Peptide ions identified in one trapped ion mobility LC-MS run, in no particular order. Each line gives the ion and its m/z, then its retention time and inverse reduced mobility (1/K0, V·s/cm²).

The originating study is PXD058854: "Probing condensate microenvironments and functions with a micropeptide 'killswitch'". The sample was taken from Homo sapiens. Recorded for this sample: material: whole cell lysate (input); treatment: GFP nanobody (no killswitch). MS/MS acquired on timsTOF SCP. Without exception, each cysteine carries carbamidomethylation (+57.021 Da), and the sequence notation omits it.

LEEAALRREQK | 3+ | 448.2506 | 12.6 min | 0.721
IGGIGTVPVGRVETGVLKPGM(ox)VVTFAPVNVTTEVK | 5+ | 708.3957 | 52.2 min | 1.012
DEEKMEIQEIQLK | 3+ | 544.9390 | 34.7 min | 0.819
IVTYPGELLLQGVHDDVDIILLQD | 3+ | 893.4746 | 63.6 min | 1.149
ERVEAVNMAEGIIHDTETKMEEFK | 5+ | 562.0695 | 52.3 min | 0.848
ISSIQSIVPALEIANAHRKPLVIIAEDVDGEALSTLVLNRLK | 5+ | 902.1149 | 61.7 min | 1.135
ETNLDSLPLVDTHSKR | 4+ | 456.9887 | 31.8 min | 0.745
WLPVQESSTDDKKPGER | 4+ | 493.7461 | 21.9 min | 0.788
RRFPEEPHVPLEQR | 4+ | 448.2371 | 23.3 min | 0.751
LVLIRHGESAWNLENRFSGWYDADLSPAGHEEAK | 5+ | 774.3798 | 44.0 min | 1.024
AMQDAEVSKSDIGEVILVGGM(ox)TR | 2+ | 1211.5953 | 44.0 min | 1.346
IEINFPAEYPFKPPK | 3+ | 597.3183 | 45.7 min | 0.875
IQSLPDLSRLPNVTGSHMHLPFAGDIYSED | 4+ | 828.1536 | 53.8 min | 1.016
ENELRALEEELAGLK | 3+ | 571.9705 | 52.6 min | 0.803
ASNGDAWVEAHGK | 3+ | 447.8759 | 15.9 min | 0.757
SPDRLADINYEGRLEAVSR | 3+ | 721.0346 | 32.6 min | 0.942
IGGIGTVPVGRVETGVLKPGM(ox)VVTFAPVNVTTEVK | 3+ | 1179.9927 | 52.1 min | 1.302
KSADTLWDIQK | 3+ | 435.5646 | 29.4 min | 0.715
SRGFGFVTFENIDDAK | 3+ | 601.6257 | 42.7 min | 0.784
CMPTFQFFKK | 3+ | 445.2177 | 40.0 min | 0.742
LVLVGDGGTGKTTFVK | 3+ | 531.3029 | 32.4 min | 0.849
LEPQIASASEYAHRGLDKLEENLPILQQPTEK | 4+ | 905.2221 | 50.4 min | 0.997
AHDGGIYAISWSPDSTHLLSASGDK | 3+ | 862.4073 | 42.1 min | 0.981
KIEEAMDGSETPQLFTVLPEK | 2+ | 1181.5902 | 44.4 min | 1.276
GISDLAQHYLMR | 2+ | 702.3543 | 40.4 min | 1.038
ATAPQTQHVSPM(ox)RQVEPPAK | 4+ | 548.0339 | 14.8 min | 0.894
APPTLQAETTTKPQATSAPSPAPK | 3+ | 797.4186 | 22.9 min | 0.947
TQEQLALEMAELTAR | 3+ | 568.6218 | 45.9 min | 0.840
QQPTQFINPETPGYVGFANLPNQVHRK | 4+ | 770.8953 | 41.6 min | 1.070
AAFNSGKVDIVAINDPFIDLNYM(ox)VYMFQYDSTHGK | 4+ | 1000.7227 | 63.0 min | 1.184
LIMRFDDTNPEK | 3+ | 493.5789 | 28.9 min | 0.746
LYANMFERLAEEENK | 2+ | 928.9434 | 41.3 min | 1.166
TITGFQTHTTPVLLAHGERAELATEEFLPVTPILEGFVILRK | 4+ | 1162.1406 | 61.5 min | 1.287
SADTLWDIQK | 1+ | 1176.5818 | 34.7 min | 1.425
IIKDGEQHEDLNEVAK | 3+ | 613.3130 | 16.9 min | 0.919
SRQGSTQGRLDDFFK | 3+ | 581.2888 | 28.3 min | 0.843
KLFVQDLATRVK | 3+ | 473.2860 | 32.2 min | 0.779
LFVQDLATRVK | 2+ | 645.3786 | 36.0 min | 0.998
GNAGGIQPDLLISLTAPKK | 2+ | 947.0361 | 46.5 min | 1.193
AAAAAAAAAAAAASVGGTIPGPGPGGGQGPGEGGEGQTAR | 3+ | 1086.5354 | 39.4 min | 1.175
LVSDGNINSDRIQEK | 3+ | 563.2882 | 18.8 min | 0.819
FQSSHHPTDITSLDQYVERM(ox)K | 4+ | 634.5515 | 36.8 min | 0.913
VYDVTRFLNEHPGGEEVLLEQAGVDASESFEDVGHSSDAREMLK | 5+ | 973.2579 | 53.6 min | 1.151
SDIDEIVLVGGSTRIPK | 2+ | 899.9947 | 41.2 min | 1.229
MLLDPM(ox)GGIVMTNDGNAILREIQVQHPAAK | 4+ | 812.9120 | 50.9 min | 1.047
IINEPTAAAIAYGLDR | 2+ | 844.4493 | 42.5 min | 1.081
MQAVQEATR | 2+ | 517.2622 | 13.5 min | 0.848